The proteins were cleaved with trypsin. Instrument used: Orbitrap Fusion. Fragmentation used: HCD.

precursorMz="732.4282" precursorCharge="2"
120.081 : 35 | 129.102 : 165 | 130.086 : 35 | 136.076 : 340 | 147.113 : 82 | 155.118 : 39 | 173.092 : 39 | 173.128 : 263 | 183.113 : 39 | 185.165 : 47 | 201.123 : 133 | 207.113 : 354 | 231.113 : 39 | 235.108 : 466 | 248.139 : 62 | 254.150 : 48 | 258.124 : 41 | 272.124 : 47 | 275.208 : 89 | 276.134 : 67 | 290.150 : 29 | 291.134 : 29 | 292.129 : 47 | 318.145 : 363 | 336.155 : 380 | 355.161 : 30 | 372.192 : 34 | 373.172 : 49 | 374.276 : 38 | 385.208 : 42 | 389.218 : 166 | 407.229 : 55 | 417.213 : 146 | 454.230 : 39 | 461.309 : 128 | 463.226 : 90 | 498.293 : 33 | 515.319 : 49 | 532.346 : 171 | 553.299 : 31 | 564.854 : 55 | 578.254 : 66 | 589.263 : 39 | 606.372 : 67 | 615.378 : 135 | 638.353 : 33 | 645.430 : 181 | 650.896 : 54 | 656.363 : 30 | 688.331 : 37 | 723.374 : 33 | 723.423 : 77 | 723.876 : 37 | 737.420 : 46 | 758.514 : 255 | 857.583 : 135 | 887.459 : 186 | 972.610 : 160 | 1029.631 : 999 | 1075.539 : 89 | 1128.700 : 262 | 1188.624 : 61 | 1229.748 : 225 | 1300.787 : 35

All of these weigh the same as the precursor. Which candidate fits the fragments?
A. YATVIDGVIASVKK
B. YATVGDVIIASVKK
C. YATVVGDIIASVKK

(B)

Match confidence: 0.99
Peak assignments: 147.11 y1; 275.21 y2; 374.28 y3; 461.31 y4; 532.35 y5; 645.43 y6; 758.51 y7; 857.58 y8; 972.61 y9; 1029.63 y10; 515.32 y10^2+; 1128.70 y11; 564.85 y11^2+; 1229.75 y12; 615.38 y12^2+; 1300.79 y13; 650.90 y13^2+; 235.11 b2; 336.16 b3; 129.10 y1-H2O; 130.09 y1-NH3; 606.37 y12-H2O^2+; 318.15 b3-H2O; 417.21 b4-H2O; 589.26 b6-H2O; 688.33 b7-H2O; 207.11 a2; 723.42 parent-H2O^2+; 173.09 int(AT); 173.13 int(TV-CO); 183.11 int(TV-H2O); 201.12 int(TV); 272.12 int(VGD); 373.17 int(TVGD); 385.21 int(GDVI); 136.08 imm. Y